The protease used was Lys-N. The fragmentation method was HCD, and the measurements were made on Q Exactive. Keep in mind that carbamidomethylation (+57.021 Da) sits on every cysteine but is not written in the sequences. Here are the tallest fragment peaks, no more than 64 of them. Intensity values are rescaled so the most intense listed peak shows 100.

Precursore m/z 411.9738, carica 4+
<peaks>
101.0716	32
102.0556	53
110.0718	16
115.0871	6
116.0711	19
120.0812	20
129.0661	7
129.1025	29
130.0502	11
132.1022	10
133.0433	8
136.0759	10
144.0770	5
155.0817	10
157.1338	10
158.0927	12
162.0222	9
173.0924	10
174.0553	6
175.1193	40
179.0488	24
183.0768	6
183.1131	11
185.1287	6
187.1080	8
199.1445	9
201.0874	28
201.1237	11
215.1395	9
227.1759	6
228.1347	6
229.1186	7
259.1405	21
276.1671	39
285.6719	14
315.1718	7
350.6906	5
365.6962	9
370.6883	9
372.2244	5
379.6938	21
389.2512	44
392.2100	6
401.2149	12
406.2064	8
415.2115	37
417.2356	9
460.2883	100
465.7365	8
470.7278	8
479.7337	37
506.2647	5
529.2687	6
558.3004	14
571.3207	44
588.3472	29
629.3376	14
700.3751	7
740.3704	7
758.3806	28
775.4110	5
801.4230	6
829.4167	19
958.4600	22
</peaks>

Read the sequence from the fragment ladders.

A precursor at m/z 411.9738 with charge 4+ means a neutral mass of 1643.866 Da.

y ions: C-terminus first, starting mass water plus a proton (19.018):
y1 175.1193: +156.1015 = R
y2 276.1671: +101.0478 = T
y3 389.2512: +113.0841 = L/I
y4 460.2883: +71.0371 = A
y5 588.3472: +128.0589 = Q
Delta mass, final y ion to intact peptide (MH+): 1056.53 = residues left unassigned

b series, reading in from the N-terminus, initial value a proton (1.007):
b? 558.3004: +557.2931 = residues left unassigned
b? 629.3376: +71.0372 = A
b? 758.3806: +129.0430 = E
b? 829.4167: +71.0361 = A
b? 958.4600: +129.0433 = E

The complement of y 588.3472 lies 99.07 from b 958.4600: V

Reading, N- to C-terminus: (557.2931 Da)AEAEVQALTR (unresolved stretches are given as masses). Mass does not tell L from I, so L stands for either.

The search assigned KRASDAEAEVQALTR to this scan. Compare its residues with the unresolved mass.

Gap 557.2931 -> KRASD (557.292)
Total: 1643.859 Da calculated, 1643.866 Da from the precursor.

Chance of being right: 99%
Fragment ions: y4 (460.2883), immonium E (102.0556), y3 (389.2512), y5-NH3 (571.3207), y1 (175.1193), y2 (276.1671), b8++ (415.2115), b9++ (479.7337), immonium Q (101.0716), y5 (588.3472), int AE (201.0874), b7 (758.3806), b9 (958.4600), b7++ (379.6938), y2-NH3 (259.1405), b8 (829.4167), b5 (558.3004), b6 (629.3376), y5-H2O++ (285.6719), y1-NH3 (158.0927), int EV-CO (201.1237), int AL-CO (157.1338), int AE-CO (173.0924), int LT (215.1395), b7-H2O++ (370.6883), b9-H2O++ (470.7278), b8-H2O++ (406.2064), b7-H2O (740.3704), int EV (229.1186), b6++ (315.1718), int AL (185.1287), int AE-H2O (183.0768), b10++ (529.2687), a8 (801.4230), int VQ (228.1347), y14+++ (506.2647), y3-NH3 (372.2244)